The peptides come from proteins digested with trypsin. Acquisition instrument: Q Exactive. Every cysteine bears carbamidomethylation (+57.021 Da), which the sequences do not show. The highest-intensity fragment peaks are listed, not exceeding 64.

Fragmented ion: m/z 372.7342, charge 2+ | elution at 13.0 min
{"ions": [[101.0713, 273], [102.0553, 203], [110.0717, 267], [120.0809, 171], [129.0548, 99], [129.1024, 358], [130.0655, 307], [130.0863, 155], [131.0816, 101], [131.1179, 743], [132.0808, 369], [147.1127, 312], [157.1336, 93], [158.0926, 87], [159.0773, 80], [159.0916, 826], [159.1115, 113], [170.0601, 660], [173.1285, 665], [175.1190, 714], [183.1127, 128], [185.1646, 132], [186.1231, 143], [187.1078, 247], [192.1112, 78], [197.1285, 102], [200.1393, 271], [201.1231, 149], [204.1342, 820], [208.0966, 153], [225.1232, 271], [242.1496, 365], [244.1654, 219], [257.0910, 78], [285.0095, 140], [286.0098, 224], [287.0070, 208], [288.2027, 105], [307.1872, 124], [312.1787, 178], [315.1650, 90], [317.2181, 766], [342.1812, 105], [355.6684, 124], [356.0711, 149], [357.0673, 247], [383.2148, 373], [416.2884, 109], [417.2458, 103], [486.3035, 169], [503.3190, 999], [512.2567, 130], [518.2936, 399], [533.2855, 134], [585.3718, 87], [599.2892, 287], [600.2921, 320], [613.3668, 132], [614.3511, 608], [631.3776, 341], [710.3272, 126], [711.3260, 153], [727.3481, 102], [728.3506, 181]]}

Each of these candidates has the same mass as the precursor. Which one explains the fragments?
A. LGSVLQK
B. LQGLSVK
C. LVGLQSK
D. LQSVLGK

Candidate D. Per candidate, the matched b and y ions number 3 for A, 4 for B, 2 for C and 7 for D.

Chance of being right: 99%
Peak labels: 147.11 = y1 +K, 204.13 = y2 +G, 317.22 = y3 +L, 416.29 = y4 +V, 503.32 = y5 +S, 631.38 = y6 +Q, 242.15 = b2 +LQ, 129.10 = y1-H2O, 130.09 = y1-NH3, 186.12 = y2-H2O, 187.11 = y2-NH3, 613.37 = y6-H2O, 614.35 = y6-NH3, 307.19 = y6-H2O^2, 225.12 = b2-NH3, 315.17 = internal QSV, 101.07 = immonium Q